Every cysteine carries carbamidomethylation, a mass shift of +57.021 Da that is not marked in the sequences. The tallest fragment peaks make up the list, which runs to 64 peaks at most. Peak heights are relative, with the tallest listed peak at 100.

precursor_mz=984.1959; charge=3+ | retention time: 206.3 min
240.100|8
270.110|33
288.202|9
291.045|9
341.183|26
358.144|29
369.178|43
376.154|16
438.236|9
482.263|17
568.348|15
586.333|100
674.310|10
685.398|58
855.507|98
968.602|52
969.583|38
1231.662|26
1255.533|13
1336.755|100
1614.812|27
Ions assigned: 270.110 (internal-PGD), 288.202 (y2), 369.178 (internal-PGDV), 438.236 (b5-NH3), 482.263 (internal-PGDVI), 568.348 (b6), 586.333 (y5), 685.398 (y6), 855.507 (y8), 968.602 (y9), 1336.755 (y13), 1614.812 (b16)
Sequences that fit:
  GVGQIICGTVEQGTLTPGDVIGIVPSNLR - 90%
Modified residues: only the fixed ones
Formula: C127H216N36O42S
Explained intensity: 76%
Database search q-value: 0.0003
Source protein: Translation elongation factor alpha (THAPSDRAFT_41829, B8C995)

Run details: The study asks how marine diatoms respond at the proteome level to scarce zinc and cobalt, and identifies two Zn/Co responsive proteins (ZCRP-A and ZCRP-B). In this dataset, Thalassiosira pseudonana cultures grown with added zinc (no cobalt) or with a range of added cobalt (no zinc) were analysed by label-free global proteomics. Sample conditions: organism: Thalassiosira pseudonana; strain: CCMP1335; material: whole cells; treatment: zinc added (no cobalt); time: log phase; medium: EDTA-buffered trace metal seawater medium. The proteins had been digested by trypsin. Instrument used: Q Exactive.